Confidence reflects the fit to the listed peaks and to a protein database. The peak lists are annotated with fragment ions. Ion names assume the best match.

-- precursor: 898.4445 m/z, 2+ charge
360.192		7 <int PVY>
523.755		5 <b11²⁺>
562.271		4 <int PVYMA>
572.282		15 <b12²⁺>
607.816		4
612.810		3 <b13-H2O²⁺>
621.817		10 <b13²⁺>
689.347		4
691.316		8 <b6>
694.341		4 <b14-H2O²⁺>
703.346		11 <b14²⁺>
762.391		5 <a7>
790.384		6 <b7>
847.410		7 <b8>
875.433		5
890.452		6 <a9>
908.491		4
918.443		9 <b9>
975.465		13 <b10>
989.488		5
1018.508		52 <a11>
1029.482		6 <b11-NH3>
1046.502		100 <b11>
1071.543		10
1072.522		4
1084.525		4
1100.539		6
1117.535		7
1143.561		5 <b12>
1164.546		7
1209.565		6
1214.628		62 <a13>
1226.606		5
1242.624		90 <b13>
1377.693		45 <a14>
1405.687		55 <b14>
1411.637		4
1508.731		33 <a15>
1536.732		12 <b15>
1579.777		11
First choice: GNYAERVGAGAPVYMAAV, probability 0.99
Formula: C79H122N22O24S | Monoisotopic mass: 1794.8723 Da | Error: +1.2 ppm | Backbone bonds with an ion: 10 of 17 | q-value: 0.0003 | Observed mass: 1794.874 Da

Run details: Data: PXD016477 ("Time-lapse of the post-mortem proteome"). The origin of the sample is Mus musculus. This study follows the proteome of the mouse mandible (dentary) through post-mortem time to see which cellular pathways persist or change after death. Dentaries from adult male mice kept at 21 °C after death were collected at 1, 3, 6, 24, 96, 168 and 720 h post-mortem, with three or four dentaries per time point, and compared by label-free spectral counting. Experimental condition: strain: CBB6F1; material: mandible (dentary); genotype: wild type; treatment: post-mortem at 21 °C; time: 24 h post-mortem. Proteolysis was carried out with trypsin. The mass spectrometer was Q Exactive.